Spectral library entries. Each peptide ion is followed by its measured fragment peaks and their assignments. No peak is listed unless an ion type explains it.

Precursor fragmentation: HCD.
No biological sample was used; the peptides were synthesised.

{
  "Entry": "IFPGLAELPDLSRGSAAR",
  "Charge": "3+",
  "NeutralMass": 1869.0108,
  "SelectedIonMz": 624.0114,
  "x": [120.081, 127.086, 143.118, 155.081, 171.112, 175.119, 183.149, 185.128, 201.087, 201.121, 211.145, 213.086, 217.133, 233.164, 242.150, 245.128, 261.159, 268.165, 314.171, 326.172, 339.202, 371.192, 409.235, 461.248, 468.243, 506.762, 515.275, 537.292, 563.308, 571.817, 581.331, 627.333, 636.338, 662.853, 671.856, 687.352, 728.398, 748.401, 756.909, 796.423, 796.927, 800.439, 805.436, 817.464, 915.461, 1012.517, 1029.544],
  "RelativeIntensity": [0.59, 0.13, 0.08, 0.69, 0.06, 0.32, 0.07, 0.06, 0.13, 0.05, 0.05, 0.07, 0.10, 0.44, 0.10, 0.05, 0.11, 0.39, 0.10, 0.04, 0.14, 0.08, 0.74, 0.11, 0.14, 0.17, 0.50, 0.07, 0.07, 0.66, 0.08, 0.08, 0.54, 0.04, 0.91, 0.10, 0.36, 0.05, 1.00, 0.05, 0.06, 0.08, 0.61, 0.08, 0.06, 0.32, 0.09],
  "label": ["Imm-F", "internal PG-CO", "internal GL-CO", "internal PG", "internal GL", "y(1)", "internal LP-CO", "internal LA", "internal AE", "internal LS", "internal LP", "internal PD", "internal FP-CO", "a(2)", "internal GLA", "internal FP", "b(2)", "internal PGL", "internal LAE", "internal LPD", "internal PGLA", "internal GLAE", "y(8)++", "y(5)", "internal PGLAE", "y(10)-NH3++", "y(10)++", "y(16)+++", "y(11)-NH3++", "y(11)++", "internal PGLAEL", "y(12)-H2O++", "y(12)++", "y(13)-H2O++", "y(13)++", "y(7)-NH3", "b(7)", "y(15)-NH3++", "y(15)++", "y(16)-H2O++", "y(16)-NH3++", "y(8)-NH3", "y(16)++", "y(8)", "y(9)-NH3", "y(10)-NH3", "y(10)"]
}
Estimated probability: 99%

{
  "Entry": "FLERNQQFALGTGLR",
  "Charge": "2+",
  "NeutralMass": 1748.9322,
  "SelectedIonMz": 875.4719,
  "x": [112.086, 120.081, 158.092, 175.119, 233.164, 261.159, 271.176, 328.198, 345.225, 429.244, 446.272, 486.271, 503.294, 529.275, 532.270, 546.304, 567.786, 599.347, 616.374, 660.348, 672.364, 680.875, 687.415, 745.397, 771.382, 788.406, 834.484, 866.468, 866.962, 916.461, 944.529, 962.538, 1035.538, 1063.537, 1073.573, 1090.608, 1117.542, 1134.577, 1187.621, 1204.642, 1247.654, 1304.673, 1343.709, 1405.729, 1462.748, 1472.756, 1547.834, 1575.818],
  "RelativeIntensity": [0.07, 0.16, 0.12, 0.49, 0.33, 0.19, 0.07, 0.17, 0.10, 0.08, 0.05, 0.15, 0.30, 0.06, 0.05, 0.16, 0.07, 0.06, 0.15, 0.10, 0.15, 0.66, 0.27, 0.09, 0.05, 0.10, 0.32, 0.52, 1.00, 0.14, 0.05, 0.25, 0.06, 0.12, 0.05, 0.17, 0.05, 0.26, 0.08, 0.38, 0.30, 0.15, 0.10, 0.07, 0.10, 0.11, 0.18, 0.19],
  "label": ["Imm-R-NH3", "Imm-F", "y(1)-NH3", "y(1)", "a(2)", "b(2)", "y(2)-NH3", "y(3)-NH3", "y(3)", "y(4)-NH3", "y(4)", "y(5)-NH3", "y(5)", "b(4)-NH3", "b(8)++", "b(4)", "b(9)++", "y(6)-NH3", "y(6)", "b(5)", "y(12)-NH3++", "y(12)++", "y(7)", "y(13)++", "b(6)-NH3", "b(6)", "y(8)", "precursor-H2O++", "precursor-NH3++", "b(7)", "y(9)-H2O", "y(9)", "a(8)", "b(8)", "y(10)-NH3", "y(10)", "b(9)-NH3", "b(9)", "y(11)-NH3", "y(11)", "b(10)", "b(11)", "y(12)-NH3", "b(12)", "b(13)", "y(13)-NH3", "a(14)", "b(14)"]
}
Estimated probability: 99%

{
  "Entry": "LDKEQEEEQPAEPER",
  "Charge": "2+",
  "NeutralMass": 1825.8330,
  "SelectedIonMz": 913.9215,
  "x": [175.118, 357.210, 401.214, 468.241, 486.254, 530.256, 614.317, 698.346, 743.351, 790.853, 791.348, 799.864, 826.402, 854.392, 857.378, 872.400, 904.916, 955.445, 1001.438, 1084.491, 1111.479, 1129.498, 1213.521, 1297.577, 1324.573, 1341.594, 1409.612, 1426.631, 1470.634],
  "RelativeIntensity": [0.11, 0.07, 0.88, 0.11, 0.26, 0.12, 0.07, 1.00, 0.13, 0.06, 0.07, 0.39, 0.33, 0.06, 0.15, 0.15, 0.44, 0.17, 0.19, 0.27, 0.08, 0.40, 0.23, 0.06, 0.10, 0.24, 0.06, 0.43, 0.20],
  "label": ["y(1)", "b(3)", "y(3)", "b(4)-H2O", "b(4)", "y(4)", "b(5)", "y(6)", "b(6)", "y(13)-H2O++", "y(13)-NH3++", "y(13)++", "y(7)", "b(7)-H2O", "y(14)++", "b(7)", "precursor-H2O++", "y(8)", "b(8)", "y(9)", "b(9)-H2O", "b(9)", "y(10)", "b(11)", "y(11)-NH3", "y(11)", "b(12)-NH3", "b(12)", "y(12)"]
}
Estimated probability: 99%